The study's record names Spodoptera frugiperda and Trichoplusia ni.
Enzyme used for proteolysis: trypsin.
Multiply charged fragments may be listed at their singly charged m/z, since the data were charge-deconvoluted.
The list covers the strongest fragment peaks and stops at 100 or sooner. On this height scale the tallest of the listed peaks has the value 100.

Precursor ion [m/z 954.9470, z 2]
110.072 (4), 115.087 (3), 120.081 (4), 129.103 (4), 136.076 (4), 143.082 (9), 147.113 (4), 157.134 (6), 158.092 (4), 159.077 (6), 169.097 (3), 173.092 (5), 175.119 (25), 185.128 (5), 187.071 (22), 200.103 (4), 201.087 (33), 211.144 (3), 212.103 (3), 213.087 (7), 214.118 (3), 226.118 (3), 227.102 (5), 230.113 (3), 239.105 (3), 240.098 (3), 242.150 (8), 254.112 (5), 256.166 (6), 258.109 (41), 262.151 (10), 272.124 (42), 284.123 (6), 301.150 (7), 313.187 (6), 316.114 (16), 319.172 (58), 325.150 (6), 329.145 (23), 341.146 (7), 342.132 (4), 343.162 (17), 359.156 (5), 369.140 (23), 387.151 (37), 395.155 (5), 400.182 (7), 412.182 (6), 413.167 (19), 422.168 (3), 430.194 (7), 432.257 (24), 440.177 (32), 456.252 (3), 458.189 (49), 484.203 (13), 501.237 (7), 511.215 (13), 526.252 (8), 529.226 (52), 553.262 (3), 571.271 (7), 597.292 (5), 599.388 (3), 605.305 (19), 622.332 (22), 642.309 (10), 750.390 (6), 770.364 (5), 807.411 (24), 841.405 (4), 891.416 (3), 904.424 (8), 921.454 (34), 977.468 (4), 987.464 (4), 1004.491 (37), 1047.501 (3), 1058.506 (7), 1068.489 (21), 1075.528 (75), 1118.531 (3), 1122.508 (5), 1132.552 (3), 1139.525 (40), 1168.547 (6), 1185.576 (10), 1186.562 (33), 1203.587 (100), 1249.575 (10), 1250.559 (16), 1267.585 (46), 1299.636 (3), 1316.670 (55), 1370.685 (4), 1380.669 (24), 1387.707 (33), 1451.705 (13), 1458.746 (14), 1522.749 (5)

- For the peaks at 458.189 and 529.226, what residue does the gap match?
  Difference 71.037, in line with alanine (A) (residue mass 71.037).

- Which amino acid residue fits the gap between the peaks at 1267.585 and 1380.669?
  Gap 113.084: leucine or isoleucine (L/I), residue mass 113.084.

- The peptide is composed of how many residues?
  Number of residues: 18.

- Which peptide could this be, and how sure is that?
  ADAEAAIQAM(+15.99)NGQW(+3.99)LGSR
P(correct): 0.90

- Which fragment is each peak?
  115.087	int. AA-CO
143.082	int. AA
157.134	int. AI-CO
158.092	y1-NH3
159.077	a2
173.092	int. AE-CO
175.119	y1
185.128	int. AI
187.071	b2
200.103	int. QA
201.087	int. AE
230.113	a3
240.098	b3-H2O
242.150	int. IQ
254.112	int. AEA-H2O
256.166	int. AAI
258.109	b3
262.151	y2
272.124	int. AEA
313.187	int. AIQ
316.114	int. DAE
319.172	y3
343.162	int. AEAA
359.156	a4
369.140	b4-H2O
387.151	b4
430.194	a5
432.257	y4
440.177	b5-H2O
458.189	b5
511.215	b6-H2O
529.226	b6
605.305	y5-NH3
622.332	y5
642.309	b7
750.390	y6
770.364	b8
807.411	y7
841.405	b9
904.424	y8-NH3
921.454	y8
1004.491	y9-CH4SO
1068.489	y9
1075.528	y10-CH4SO
1122.508	y10-NH3
1139.525	y10
1203.587	y11-CH4SO
1249.575	y11-H2O
1250.559	y11-NH3
1267.585	y11
1316.670	y12-CH4SO
1380.669	y12
1387.707	y13-CH4SO
1451.705	y13
1458.746	y14-CH4SO
1522.749	y14

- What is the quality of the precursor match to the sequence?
  Calc. m/z 954.9471, error -0.1 ppm.